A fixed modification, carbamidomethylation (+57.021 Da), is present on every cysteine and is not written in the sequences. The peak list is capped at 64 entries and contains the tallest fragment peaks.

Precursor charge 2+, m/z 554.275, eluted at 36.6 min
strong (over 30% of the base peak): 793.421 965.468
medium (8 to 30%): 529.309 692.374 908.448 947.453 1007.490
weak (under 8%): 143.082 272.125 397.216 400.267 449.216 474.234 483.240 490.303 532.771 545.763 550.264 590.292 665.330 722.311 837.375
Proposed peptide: [Carbamyl]-VGDTYERPK [fair, 70%]
Neutral mass: 1106.535 Da
Labelled peaks:
ion	m/z
y3	400.267
y4	529.309
y5	692.374
y6	793.421
y6 2+	397.216
y7	908.448
y8	965.468
y8 2+	483.240
b1	143.082
y8-H2O	947.453
y8-H2O 2+	474.234
prec-NH3 2+	545.763
internal-YER	449.216
internal-TYER	550.264

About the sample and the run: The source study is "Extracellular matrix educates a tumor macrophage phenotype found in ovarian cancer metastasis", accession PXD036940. The biological source of the sample is Homo sapiens. Decellularized tissue sections; ECM enriched, solubilized in 8 M urea, reduced, alkylated, Lys-C and trypsin digested; label-free nanoUPLC-MS/MS (Orbitrap), Mascot search. Sample conditions: clinical group: ovarian cancer metastasis; extract: ECM enrichment, urea solubilization, trypsin digest. Digestion protease: trypsin. Spectra from Q Exactive.